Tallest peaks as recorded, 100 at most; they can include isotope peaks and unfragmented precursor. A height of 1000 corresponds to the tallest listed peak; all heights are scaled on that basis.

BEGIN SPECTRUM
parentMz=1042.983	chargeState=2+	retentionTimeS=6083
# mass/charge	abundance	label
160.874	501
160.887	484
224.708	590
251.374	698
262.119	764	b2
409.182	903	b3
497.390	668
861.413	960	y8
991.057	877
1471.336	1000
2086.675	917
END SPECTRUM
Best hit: NFFLFDMATHPIADASC(+57.02)K
Estimated confidence: low, 60%

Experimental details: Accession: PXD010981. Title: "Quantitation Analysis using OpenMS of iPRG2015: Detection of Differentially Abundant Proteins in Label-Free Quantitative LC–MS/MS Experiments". organism=Saccharomyces cerevisiae. Sample details: strain: S288c (ATCC 204508); material: tryptic digest of whole cells with spiked-in protein digests; spike-in mixture: sample 1. enzyme=trypsin. Instrument: Q Exactive; fragmentation: HCD.